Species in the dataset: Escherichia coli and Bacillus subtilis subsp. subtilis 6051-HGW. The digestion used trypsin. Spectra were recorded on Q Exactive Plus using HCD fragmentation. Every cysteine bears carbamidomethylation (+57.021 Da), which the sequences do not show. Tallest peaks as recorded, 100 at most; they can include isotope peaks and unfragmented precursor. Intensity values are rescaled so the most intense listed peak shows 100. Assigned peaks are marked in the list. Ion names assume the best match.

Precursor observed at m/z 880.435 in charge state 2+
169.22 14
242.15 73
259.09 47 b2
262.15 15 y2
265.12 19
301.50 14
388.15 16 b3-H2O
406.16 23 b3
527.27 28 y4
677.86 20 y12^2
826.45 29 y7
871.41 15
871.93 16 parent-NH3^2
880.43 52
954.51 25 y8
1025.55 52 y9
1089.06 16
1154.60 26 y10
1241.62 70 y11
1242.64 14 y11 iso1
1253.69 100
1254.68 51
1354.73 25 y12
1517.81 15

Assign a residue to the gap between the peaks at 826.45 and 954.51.
Taking the difference yields 128.06, in agreement with glutamine (Q), residue mass 128.06.

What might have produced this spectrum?
EEFLSEAQSLVQHSR (near certain, 99%)